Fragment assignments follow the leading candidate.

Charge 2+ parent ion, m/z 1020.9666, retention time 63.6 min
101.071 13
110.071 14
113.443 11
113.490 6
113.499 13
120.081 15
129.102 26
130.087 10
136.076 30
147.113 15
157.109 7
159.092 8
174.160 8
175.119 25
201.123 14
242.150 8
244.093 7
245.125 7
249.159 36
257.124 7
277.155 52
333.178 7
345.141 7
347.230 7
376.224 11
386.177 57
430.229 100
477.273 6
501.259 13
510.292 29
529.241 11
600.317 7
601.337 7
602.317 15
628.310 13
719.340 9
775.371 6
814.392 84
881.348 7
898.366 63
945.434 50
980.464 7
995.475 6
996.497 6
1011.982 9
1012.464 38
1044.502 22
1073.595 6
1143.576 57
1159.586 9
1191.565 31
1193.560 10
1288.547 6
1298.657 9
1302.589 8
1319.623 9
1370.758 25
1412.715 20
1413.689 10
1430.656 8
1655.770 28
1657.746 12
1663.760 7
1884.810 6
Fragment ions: {"y1": 175.119, "y9": 996.497, "y10": 1143.576, "y14": 1655.770, "y16": 1884.810, "b3": 386.177, "b7": 898.366, "b11": 1288.547, "y1-H2O": 157.109, "y2-NH3": 245.125, "b7-NH3": 881.348, "prec-H2O^2+": 1011.982, "prec-NH3^2+": 1012.464, "immonium Q": 101.071, "immonium F": 120.081, "immonium Y": 136.076}
Suggested sequence: RNDYFSDFSGVYSQISR, medium, 75%
Measured neutral mass: 2039.919 Da

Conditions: The sample: organism: Halichondria panicea; material: dissociated sponge cells. Cleavage enzyme: trypsin. Precursors were fragmented using HCD; instrument: Q Exactive Plus.